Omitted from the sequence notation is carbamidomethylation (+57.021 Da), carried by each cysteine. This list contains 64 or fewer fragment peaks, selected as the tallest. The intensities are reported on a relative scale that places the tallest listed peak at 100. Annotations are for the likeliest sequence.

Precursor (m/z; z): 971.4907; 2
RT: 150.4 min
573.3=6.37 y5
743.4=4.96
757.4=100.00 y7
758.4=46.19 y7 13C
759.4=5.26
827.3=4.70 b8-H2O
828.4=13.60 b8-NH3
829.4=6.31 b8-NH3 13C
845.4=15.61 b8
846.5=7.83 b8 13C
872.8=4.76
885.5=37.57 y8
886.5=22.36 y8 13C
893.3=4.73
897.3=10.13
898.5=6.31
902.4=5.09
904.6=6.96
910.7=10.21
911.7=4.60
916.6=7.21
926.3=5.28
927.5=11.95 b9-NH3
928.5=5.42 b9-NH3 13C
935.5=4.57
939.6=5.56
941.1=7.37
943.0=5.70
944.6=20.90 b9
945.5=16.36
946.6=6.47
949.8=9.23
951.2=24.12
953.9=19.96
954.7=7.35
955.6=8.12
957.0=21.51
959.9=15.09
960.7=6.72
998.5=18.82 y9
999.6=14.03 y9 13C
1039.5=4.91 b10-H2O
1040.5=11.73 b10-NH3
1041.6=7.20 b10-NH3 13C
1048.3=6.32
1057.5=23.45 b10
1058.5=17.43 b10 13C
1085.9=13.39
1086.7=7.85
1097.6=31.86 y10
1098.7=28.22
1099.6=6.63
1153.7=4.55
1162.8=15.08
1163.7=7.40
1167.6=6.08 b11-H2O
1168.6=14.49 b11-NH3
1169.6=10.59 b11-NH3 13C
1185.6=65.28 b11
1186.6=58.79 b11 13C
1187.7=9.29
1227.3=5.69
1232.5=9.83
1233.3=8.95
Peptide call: LNSNAMDVVLQPSPALSW
Chance of being right: 0.90
Could also be: none found
PTMs: none | Molecular formula: C86H136N22O27S | Monoisotopic mass: 1940.9666 Da | Cleavages seen: 5 of 17 | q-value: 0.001 | Source protein: Lysosomal alpha-glucosidase (GAA, P10253) | Observed mass: 1940.967 Da

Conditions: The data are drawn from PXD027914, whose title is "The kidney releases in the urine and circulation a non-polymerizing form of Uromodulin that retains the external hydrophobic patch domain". The sample was obtained from Homo sapiens. Sample details: method: Orbitrap Fusion Lumos, chymotrypsin digest, CID. The digesting enzyme was chymotrypsin. Note that fragmentation was by CID. Fragments were measured at unit resolution, so match them within 0.5 m/z.